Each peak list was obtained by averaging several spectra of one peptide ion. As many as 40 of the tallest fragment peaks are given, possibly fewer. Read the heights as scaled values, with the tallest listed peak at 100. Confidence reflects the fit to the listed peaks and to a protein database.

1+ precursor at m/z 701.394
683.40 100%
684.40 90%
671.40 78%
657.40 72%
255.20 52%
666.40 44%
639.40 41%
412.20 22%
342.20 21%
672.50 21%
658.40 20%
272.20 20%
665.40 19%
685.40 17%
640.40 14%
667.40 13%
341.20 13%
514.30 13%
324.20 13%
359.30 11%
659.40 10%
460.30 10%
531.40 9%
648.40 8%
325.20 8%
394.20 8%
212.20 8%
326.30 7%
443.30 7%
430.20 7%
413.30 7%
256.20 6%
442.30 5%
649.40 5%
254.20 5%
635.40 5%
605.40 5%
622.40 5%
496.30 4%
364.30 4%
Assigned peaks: 255.20 [y2-17] | 272.20 [y2] | 341.20 [y3-18] | 342.20 [y3-17] | 359.30 [y3] | 412.20 [b5-18] | 413.30 [b5-18 isotope] | 460.30 [y4] | 531.40 [y5] | 683.40 [p-18]
Sequences that fit:
* AVATSPR - 99%
Modified residues: none
Chemical formula: C29H52N10O10
Theoretical neutral mass: 700.3868 Da
Source protein: Vitellogenin-1 (VTG1, P87498)
Position in protein: 1577-1583
Protein's organism: Gallus gallus

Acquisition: Organism: Gallus gallus. Fragmentation mode: CID. Fragments were measured at unit resolution, so match them within 0.5 m/z.